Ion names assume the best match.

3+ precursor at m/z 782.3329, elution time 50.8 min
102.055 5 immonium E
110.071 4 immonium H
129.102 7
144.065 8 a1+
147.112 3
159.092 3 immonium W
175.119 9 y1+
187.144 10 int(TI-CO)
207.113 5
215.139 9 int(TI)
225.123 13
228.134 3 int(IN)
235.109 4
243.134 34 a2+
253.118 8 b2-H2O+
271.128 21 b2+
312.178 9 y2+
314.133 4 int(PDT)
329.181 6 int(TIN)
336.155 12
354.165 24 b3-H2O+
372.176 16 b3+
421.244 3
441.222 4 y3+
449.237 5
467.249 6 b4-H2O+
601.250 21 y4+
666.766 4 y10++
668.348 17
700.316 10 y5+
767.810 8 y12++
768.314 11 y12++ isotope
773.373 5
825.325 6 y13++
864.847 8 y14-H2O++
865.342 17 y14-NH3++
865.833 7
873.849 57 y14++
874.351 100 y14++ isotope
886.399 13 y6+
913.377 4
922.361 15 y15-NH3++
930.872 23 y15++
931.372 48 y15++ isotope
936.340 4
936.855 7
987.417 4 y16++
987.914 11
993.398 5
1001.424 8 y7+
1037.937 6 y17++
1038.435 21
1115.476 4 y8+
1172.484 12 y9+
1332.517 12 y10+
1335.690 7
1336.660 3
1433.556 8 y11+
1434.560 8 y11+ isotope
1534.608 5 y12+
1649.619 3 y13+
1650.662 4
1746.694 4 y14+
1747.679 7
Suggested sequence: [+42.0106]-EVTINPDTTC[+57.0215]GNDWVC[+57.0215]EHR [99%]
Molecular formula: C96H145N29O36S2 | Intensity explained: 79% | Cleavages seen: 17 of 18 | Order not shown by the fragments: E1-V2

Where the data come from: The origin of the sample is Homo sapiens. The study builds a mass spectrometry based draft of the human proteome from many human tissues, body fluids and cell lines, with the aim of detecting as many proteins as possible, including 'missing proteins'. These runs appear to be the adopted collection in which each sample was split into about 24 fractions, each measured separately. The proteins were cleaved with trypsin. Ions fragmented via HCD.